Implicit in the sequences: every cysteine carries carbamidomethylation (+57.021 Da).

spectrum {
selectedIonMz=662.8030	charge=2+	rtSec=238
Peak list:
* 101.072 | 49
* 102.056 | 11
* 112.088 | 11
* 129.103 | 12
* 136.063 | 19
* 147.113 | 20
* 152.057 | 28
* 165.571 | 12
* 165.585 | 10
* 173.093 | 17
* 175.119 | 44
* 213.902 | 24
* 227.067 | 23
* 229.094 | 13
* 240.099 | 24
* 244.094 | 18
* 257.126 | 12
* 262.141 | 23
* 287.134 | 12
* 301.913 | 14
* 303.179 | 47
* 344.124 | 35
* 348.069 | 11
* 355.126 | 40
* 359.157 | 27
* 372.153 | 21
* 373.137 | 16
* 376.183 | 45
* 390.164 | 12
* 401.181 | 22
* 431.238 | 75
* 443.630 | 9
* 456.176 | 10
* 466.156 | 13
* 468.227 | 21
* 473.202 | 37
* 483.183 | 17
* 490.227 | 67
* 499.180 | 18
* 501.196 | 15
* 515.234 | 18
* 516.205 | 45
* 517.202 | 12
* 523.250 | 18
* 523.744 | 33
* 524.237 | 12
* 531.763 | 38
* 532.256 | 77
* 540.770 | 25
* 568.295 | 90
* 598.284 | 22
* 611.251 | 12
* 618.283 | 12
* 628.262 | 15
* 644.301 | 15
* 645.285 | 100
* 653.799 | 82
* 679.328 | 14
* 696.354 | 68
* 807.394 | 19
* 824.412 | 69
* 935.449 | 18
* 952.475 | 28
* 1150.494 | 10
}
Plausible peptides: {"EDQQQQHQQR": "99%"}
PTMs: none | Formula: C51H81N21O21 | Calculated mass: 1323.5916 Da | Share of listed intensity explained: 54% | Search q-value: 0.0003 | Protein's organism: Homo sapiens | Neutral mass: 1323.591 Da
Annotated peaks: Q immonium (101.072), a1 (102.056), R-NH3 immonium (112.088), y1 (175.119), b2-H2O (227.067), int. DQ (244.094), int. QQ (257.126), y2 (303.179), b3-H2O (355.126), int. DQQ (372.153), b3 (373.137), y3 (431.238), y7-NH3 2+ (468.227), a4 (473.202), b4-H2O (483.183), b4 (501.196), y8-NH3 2+ (532.256), y8 2+ (540.770), y4 (568.295), y9 2+ (598.284), precursor-H2O 2+ (653.799), y5-NH3 (679.328), y5 (696.354), y6-NH3 (807.394), y6 (824.412), y7-NH3 (935.449), y7 (952.475), b9 (1150.494)

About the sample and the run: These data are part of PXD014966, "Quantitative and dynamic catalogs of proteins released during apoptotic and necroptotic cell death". The sample is from Homo sapiens. Digestion of the proteins employed trypsin. Peptides were fragmented with HCD.